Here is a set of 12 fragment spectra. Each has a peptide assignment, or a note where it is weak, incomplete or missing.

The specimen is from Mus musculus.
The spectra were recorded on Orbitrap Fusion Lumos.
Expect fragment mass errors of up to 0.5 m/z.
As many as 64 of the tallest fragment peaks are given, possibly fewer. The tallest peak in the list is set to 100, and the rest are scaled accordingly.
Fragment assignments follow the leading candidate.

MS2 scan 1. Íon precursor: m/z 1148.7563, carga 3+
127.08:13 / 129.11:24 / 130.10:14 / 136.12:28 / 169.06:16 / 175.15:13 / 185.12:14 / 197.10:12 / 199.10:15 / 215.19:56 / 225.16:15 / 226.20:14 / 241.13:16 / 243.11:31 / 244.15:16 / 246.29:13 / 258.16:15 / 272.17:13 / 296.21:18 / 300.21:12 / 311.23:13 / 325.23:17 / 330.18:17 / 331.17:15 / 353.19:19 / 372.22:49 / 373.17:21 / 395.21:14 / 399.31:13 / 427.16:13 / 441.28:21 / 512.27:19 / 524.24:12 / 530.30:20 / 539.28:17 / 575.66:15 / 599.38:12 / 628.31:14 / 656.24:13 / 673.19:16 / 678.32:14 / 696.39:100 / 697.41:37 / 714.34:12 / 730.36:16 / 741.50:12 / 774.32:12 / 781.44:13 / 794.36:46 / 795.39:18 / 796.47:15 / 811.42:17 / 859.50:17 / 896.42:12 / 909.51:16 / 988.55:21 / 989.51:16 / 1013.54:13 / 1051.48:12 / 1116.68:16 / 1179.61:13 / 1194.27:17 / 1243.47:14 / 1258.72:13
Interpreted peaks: none made
Matches: no peptide assigned

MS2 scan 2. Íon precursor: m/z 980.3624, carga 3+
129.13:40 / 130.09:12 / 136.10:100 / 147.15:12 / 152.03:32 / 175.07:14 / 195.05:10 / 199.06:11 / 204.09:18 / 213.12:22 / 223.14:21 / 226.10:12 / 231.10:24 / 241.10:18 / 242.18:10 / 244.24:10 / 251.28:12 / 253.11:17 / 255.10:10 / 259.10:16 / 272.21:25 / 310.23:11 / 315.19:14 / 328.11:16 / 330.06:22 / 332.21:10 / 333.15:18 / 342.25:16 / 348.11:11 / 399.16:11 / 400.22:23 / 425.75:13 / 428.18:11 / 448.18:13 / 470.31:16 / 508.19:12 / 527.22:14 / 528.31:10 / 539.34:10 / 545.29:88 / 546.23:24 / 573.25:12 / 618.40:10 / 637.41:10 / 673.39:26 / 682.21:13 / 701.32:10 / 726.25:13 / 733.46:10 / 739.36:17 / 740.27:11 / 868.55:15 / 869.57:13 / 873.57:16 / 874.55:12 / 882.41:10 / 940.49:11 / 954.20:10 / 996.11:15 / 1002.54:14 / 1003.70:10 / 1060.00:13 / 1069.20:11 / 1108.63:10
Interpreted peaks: none made
Matches: unknown

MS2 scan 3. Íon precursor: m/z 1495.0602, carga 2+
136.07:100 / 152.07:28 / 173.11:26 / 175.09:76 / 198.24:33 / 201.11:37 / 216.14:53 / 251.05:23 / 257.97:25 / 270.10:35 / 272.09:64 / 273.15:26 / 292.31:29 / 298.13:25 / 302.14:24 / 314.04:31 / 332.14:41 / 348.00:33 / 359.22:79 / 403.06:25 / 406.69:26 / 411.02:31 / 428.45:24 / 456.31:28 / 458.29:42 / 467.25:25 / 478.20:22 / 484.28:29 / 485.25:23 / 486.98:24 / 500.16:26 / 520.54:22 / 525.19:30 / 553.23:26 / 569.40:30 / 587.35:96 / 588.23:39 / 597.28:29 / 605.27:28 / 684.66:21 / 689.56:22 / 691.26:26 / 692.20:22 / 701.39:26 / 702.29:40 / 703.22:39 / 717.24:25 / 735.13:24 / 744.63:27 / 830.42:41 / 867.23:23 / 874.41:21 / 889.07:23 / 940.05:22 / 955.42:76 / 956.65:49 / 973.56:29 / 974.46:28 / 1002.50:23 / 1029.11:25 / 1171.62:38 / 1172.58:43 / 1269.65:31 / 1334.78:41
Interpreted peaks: none made
Matches: unknown

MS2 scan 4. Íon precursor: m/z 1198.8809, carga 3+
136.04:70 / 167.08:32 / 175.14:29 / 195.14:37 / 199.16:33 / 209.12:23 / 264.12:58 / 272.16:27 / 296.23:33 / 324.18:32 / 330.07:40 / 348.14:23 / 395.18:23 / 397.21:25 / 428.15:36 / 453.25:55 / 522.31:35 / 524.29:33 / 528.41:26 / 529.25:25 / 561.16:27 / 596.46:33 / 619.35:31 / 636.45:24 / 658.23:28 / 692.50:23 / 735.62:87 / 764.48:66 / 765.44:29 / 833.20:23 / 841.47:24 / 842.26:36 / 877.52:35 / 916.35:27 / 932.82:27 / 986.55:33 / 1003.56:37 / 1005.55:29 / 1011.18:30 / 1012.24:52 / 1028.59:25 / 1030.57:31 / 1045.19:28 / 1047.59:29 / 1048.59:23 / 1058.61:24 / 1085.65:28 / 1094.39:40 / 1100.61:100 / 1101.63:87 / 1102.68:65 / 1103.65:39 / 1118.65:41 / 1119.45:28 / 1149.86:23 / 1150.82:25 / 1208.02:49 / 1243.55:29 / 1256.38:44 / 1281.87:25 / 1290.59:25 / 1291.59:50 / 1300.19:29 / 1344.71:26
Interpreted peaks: none made
Matches: no reliable match

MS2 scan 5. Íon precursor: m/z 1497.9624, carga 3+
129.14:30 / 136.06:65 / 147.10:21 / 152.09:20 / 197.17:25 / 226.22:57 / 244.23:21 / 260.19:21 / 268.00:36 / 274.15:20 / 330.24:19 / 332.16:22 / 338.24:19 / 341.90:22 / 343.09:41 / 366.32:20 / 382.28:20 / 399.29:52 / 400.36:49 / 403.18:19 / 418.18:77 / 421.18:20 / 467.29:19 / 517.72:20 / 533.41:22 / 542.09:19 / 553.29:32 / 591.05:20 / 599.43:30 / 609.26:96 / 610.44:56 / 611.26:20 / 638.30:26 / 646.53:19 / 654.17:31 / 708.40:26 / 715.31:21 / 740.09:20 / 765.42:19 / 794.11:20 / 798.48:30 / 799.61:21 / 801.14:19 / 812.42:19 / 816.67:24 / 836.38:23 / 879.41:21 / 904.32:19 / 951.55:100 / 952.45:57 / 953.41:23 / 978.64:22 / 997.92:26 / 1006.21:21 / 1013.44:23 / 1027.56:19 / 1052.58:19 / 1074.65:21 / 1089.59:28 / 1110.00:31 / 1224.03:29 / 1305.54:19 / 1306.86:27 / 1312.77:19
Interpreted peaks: none made
Matches: unidentified

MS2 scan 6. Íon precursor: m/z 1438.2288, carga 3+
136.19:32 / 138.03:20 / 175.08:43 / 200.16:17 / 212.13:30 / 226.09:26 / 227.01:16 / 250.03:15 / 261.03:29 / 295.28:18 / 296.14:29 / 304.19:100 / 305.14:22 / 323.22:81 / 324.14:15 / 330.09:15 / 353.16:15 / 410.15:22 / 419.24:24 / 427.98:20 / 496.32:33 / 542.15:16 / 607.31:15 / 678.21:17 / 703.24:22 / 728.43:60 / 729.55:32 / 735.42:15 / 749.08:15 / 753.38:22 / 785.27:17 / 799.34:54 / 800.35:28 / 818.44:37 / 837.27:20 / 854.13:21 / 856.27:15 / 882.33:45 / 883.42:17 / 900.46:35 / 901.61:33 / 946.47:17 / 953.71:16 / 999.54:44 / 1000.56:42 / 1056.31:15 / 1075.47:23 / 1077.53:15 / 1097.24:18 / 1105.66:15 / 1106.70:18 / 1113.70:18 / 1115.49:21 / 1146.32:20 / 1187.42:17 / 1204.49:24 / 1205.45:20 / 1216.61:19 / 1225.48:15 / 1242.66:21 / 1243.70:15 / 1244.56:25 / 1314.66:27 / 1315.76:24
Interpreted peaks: none made
Matches: unknown

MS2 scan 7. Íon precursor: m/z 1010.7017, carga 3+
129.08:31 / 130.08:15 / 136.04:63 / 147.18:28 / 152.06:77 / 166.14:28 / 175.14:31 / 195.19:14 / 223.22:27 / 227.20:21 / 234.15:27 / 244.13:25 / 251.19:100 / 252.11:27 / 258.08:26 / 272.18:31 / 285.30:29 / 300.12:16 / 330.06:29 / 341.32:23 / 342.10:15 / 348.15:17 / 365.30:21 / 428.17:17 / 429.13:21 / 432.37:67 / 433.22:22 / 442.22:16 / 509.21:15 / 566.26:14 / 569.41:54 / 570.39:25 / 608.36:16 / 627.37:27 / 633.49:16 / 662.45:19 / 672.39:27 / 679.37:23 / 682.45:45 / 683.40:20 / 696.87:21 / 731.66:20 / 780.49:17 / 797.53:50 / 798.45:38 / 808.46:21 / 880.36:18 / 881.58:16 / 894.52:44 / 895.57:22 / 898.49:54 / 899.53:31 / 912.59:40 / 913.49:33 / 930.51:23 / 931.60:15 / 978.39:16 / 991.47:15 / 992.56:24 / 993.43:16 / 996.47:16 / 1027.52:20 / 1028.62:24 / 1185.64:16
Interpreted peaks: none made
Matches: no peptide assigned

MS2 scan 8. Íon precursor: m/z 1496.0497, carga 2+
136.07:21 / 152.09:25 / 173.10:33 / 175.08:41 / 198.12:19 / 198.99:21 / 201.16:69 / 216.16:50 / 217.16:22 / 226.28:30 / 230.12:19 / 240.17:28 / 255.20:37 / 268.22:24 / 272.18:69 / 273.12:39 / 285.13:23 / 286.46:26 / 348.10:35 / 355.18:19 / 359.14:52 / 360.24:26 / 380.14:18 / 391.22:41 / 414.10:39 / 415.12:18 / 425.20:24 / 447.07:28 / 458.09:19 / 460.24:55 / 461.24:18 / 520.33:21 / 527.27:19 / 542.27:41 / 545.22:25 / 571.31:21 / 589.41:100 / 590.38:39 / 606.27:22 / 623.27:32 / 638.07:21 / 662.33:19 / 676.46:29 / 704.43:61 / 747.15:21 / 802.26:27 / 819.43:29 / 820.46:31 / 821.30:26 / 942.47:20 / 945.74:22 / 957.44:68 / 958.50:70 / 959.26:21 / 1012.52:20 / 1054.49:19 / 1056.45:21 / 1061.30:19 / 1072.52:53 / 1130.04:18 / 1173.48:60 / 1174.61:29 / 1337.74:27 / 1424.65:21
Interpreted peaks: none made
Matches: none found

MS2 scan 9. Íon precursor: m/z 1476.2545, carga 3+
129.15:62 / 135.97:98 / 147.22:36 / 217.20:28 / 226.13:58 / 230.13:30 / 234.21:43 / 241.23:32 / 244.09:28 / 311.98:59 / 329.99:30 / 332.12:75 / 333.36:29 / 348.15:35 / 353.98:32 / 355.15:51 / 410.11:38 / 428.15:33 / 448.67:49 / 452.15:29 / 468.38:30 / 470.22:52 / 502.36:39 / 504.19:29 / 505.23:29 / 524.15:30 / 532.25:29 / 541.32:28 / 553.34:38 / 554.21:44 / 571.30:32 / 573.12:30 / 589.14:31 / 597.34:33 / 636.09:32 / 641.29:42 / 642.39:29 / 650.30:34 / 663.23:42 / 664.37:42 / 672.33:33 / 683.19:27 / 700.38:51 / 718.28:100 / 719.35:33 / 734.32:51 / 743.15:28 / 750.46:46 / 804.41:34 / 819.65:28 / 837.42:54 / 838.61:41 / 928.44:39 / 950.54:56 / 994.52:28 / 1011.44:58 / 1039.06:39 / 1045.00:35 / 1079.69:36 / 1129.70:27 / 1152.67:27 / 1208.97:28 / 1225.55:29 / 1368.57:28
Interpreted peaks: none made
Matches: unassigned

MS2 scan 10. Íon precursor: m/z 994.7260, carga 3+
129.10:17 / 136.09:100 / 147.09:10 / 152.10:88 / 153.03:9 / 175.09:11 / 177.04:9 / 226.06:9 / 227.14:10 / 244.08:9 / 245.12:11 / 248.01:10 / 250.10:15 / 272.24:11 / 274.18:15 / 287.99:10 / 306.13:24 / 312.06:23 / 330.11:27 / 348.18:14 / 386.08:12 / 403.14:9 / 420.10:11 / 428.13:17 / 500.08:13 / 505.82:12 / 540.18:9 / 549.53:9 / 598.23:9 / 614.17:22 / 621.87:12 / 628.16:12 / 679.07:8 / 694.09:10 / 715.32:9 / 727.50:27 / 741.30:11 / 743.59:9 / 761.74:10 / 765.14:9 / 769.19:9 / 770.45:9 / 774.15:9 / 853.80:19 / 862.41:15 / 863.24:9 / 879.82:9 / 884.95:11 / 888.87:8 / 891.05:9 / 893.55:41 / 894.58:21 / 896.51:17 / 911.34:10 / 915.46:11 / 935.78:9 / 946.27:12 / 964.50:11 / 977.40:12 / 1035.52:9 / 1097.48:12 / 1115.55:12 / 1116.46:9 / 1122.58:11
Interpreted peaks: none made
Matches: unassigned

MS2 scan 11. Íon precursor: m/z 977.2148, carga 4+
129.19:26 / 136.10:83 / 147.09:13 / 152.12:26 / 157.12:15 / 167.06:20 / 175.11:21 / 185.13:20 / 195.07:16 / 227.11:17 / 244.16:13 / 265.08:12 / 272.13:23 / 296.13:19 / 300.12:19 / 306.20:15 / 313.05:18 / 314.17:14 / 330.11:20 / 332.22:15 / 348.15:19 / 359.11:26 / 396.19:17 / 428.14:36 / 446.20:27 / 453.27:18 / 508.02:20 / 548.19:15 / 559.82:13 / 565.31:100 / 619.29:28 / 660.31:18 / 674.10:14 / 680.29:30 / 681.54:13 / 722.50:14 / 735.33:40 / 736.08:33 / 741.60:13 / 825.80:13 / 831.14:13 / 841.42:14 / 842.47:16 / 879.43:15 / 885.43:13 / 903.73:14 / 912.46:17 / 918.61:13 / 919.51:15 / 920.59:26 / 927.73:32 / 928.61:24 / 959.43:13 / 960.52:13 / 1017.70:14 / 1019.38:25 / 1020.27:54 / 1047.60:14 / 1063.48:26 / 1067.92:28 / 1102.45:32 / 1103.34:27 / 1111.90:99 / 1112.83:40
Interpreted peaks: none made
Matches: none found

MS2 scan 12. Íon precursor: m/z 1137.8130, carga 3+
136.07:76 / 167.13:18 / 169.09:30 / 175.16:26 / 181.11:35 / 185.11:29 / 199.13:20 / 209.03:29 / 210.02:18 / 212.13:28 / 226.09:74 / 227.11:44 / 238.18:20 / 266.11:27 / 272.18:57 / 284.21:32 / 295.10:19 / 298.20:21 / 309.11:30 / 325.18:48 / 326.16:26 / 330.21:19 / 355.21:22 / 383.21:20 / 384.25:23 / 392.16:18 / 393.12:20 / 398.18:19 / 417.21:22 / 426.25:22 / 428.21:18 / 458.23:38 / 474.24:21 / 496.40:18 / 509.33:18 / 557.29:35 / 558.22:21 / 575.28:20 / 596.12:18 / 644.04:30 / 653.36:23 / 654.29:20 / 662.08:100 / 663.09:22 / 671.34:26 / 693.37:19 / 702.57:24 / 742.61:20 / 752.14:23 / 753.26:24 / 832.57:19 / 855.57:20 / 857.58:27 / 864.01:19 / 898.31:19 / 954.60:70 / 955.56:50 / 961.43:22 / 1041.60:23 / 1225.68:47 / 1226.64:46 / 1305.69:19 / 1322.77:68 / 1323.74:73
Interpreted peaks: 662.08 (y13^2+), 954.60 (y9), 1322.77 (y13), 955.56 (y9 iso1), 1225.68 (y12), 458.23 (y3), 181.11 (y2^2+), 557.29 (y4), 857.58 (y8 or b16-H3PO4^2+), 671.34 (y6), 175.16 (y1), 1041.60 (y10), 752.14 (y15-H3PO4^2+ or b14-H3PO4^2+), 355.21 (b4), 238.18 (b3-H2O), 575.28 (b6-H3PO4), 1305.69 (y13-NH3)
Matches:
#1 GTPVHT[Phospho]PKES[Phospho]PAGT[Phospho]PNPT[Phospho]PPSSPSVGGVPWR, probability 0.30
#2 GT[Phospho]PVHTPKES[Phospho]PAGT[Phospho]PNPT[Phospho]PPSSPSVGGVPWR, probability 0.30
#3 GT[Phospho]PVHT[Phospho]PKES[Phospho]PAGT[Phospho]PNPTPPSSPSVGGVPWR, probability 0.15
#4 GT[Phospho]PVHT[Phospho]PKES[Phospho]PAGTPNPT[Phospho]PPSSPSVGGVPWR, probability 0.05
Same sequence; the site is what is uncertain.